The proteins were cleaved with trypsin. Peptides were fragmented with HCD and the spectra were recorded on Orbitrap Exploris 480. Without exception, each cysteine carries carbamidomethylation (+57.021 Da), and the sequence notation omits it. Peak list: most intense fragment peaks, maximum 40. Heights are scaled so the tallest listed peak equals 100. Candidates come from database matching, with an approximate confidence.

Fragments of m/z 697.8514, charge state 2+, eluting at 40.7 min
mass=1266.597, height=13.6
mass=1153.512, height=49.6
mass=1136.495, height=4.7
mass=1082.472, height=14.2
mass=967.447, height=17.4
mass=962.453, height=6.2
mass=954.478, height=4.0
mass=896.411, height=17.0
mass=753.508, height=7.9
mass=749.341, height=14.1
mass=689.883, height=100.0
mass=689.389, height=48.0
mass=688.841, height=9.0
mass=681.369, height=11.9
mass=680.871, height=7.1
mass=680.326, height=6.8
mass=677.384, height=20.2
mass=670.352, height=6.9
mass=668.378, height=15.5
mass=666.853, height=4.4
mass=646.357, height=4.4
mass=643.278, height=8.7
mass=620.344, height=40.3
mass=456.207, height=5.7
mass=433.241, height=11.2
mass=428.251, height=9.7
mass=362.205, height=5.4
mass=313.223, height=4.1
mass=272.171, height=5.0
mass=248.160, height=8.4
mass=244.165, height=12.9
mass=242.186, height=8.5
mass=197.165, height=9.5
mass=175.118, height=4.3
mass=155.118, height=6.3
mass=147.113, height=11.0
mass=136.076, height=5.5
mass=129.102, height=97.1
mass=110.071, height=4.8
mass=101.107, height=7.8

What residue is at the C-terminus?
It is lysine (K).

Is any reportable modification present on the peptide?
None.

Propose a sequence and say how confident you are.
KIADAFSNDANTK [confident]

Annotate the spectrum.
129.102 y1-H2O+
1153.512 y11+
967.447 y9+
896.411 y8+
1082.472 y10+
749.341 y7+
1266.597 y12+
433.241 y4+
147.113 y1+
428.251 b4+
688.841 p-H2O++
242.186 b2+
248.160 y2+
101.107 a1+
962.453 b9+
362.205 y3+
1136.495 y11-NH3+
646.357 b6+
313.223 b3+

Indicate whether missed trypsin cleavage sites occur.
1, after K1.